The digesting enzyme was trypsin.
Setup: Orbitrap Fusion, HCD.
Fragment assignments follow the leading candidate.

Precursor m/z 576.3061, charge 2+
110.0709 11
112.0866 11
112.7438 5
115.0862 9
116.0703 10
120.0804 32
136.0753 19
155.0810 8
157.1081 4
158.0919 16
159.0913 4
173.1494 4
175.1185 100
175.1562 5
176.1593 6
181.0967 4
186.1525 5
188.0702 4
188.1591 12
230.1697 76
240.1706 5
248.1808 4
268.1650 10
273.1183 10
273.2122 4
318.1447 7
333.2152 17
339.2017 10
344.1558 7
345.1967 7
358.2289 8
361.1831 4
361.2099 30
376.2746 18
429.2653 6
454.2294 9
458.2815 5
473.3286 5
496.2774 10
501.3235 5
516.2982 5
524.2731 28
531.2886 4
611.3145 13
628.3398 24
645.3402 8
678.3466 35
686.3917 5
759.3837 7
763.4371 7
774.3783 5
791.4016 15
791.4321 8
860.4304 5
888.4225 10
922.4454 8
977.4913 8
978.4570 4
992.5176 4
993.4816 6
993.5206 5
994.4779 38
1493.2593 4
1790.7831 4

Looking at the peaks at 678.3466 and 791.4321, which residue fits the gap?
The spacing comes out at 113.0855. That corresponds to leucine or isoleucine (L/I), residue mass 113.0841.

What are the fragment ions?
175.1185 (y1); 361.1831 (y3); 531.2886 (y5); 628.3398 (y6); 791.4016 (y7); 361.2099 (b1); 524.2731 (b2); 678.3466 (b4); 791.4321 (b5); 977.4913 (b7); 157.1081 (y1-H2O); 158.0919 (y1-NH3); 273.1183 (y2-NH3); 344.1558 (y3-NH3); 611.3145 (y6-NH3); 774.3783 (y7-NH3); 333.2152 (a1); 496.2774 (a2); 763.4371 (a5); 155.0810 (int PG); 268.1650 (int PGI); 318.1447 (int YPG); 339.2017 (int PGIA); 454.2294 (int PGIAD); 112.0866 (Imm-R-NH3); 136.0753 (Imm-Y); 230.1697 (intact tag)

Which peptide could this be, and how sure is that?
(+229.16)-MYPGIADR
Reliability: 0.99